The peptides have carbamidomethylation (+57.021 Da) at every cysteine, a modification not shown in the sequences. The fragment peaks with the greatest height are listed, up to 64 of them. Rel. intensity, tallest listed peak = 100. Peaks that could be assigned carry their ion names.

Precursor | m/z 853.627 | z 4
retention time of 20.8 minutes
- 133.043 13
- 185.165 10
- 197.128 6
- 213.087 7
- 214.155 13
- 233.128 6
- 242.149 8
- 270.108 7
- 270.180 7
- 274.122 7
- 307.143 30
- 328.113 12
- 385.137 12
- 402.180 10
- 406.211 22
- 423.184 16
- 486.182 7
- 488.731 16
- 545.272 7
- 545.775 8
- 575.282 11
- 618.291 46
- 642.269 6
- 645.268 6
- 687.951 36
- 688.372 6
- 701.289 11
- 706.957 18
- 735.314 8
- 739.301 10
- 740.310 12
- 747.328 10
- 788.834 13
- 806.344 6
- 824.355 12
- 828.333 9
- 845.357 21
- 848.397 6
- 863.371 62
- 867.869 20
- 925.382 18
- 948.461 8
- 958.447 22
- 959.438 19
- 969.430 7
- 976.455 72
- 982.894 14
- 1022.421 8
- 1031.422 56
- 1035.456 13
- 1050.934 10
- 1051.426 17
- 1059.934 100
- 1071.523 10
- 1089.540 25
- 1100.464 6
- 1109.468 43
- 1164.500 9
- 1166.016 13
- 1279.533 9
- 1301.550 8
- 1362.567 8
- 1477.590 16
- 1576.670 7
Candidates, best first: not identified

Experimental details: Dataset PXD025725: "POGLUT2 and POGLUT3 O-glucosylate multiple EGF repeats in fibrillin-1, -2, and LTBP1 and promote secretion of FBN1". Species of origin: Homo sapiens. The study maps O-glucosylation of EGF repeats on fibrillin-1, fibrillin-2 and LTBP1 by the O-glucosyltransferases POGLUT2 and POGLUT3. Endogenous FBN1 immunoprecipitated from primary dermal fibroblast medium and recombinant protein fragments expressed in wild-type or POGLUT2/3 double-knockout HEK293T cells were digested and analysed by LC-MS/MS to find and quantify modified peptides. Sample conditions: strain: HEK293T; material: recombinant protein purified from conditioned medium; genotype: POGLUT2 and POGLUT3 double knockout; protein: FBN1 C-terminal fragment. Protease used: trypsin. MS2 spectra: HCD, acquired on Q Exactive.